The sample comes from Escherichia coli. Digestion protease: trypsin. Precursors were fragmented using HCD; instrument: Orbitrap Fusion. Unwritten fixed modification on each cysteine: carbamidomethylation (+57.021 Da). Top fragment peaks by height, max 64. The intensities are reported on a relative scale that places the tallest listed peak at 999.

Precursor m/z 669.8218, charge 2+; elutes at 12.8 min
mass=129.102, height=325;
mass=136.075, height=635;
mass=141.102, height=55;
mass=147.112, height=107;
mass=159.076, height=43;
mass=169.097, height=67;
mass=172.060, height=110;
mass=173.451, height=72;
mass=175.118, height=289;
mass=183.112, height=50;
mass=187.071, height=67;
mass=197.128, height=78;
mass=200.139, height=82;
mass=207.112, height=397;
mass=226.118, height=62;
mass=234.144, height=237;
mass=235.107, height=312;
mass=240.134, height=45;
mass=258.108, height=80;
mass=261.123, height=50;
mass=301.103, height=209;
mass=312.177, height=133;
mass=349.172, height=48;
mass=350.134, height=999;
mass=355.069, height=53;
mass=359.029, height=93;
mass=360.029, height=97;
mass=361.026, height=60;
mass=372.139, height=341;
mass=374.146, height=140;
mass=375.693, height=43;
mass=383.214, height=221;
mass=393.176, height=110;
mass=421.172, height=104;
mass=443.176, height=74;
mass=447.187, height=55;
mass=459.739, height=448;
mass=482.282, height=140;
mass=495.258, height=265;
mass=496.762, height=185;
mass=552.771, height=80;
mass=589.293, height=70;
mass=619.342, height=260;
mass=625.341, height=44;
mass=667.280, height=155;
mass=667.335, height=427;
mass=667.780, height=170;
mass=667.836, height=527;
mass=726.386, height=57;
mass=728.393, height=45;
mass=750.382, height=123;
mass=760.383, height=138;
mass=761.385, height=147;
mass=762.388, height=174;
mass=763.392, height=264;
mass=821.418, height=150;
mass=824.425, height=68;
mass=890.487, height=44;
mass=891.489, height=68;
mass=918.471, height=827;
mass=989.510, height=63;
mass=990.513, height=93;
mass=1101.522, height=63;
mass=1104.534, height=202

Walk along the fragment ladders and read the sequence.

The neutral mass of the precursor (m/z 669.8218, 2+) is 1337.629 Da.

y series, read from the C-terminus, beginning at water plus a proton (19.018):
y1 175.118: +156.100 = R
y2 312.177: +137.059 = H
y3 383.214: +71.037 = A
y4 482.282: +99.068 = V
y5 619.342: +137.060 = H
y6 750.382: +131.040 = M
y7 821.418: +71.036 = A
y8 918.471: +97.053 = P
y9 989.510: +71.039 = A
y10 1104.534: +115.024 = D
Mass difference, last y ion to MH+: 234.10 = maybe A + Y, or F + S, or H + P; order not shown

b series read N-terminus first; origin at a proton (1.007):
b2 235.107: +234.100 = maybe A + Y, or F + S, or H + P; order not shown
b3 350.134: +115.027 = D
b4 421.172: +71.038 = A

Sequence with mass gaps: [gap 234.100]DAPAMHVAHR.

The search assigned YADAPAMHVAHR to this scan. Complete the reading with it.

234.100 = YA (calculated 234.100)
The whole peptide comes to 1337.630 Da, against 1337.629 measured.

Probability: 0.99
Peak annotations: 136.075 imm(Y); 141.102 int AP-CO; 159.076 int AD-CO; 169.097 int AP; 175.118 y1+; 187.071 int AD; 207.112 a2+; 235.107 b2+; 240.134 int APA; 258.108 int ADA; 312.177 y2+; 350.134 b3+; 375.693 y6++; 383.214 y3+; 393.176 a4+; 421.172 b4+; 459.739 y8++; 482.282 y4+; 495.258 y9++; 552.771 y10++; 619.342 y5+; 750.382 y6+; 821.418 y7+; 918.471 y8+; 989.510 y9+; 1104.534 y10+